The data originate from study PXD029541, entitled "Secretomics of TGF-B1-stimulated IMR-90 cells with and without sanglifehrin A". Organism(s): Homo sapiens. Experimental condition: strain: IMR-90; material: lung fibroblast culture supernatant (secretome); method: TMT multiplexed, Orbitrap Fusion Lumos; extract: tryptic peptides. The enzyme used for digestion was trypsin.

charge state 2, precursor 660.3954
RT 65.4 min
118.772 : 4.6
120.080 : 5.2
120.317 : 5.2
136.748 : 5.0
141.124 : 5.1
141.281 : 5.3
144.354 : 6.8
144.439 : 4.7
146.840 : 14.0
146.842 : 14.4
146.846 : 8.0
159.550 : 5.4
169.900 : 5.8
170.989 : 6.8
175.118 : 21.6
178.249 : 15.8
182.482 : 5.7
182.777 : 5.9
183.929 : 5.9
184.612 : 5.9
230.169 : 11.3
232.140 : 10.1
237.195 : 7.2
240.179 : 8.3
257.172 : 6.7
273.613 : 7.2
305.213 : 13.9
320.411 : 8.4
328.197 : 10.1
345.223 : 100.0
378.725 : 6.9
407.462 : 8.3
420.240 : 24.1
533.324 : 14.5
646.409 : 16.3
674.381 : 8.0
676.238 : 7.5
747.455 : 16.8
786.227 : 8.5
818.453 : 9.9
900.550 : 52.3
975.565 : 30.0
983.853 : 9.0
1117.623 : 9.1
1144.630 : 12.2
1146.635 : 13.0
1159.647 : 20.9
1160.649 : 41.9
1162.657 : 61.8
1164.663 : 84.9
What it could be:
1. [+304.2071]-DILTIDIGR: 0.99
Precursor mass error: -1.4 ppm
Explained intensity: 40%
Protein match: Extracellular matrix protein 1 (ECM1, Q16610)
Protein positions: 408-416
Order taken from the database: I5-D6
Assigned peaks: 175.118 -> y1; 232.140 -> y2; 305.213 -> cleaved tag; 328.197 -> y3-NH3; 345.223 -> y3; 420.240 -> b1; 533.324 -> b2; 646.409 -> b3; 674.381 -> y6; 747.455 -> b4; 900.550 -> y8; 975.565 -> b6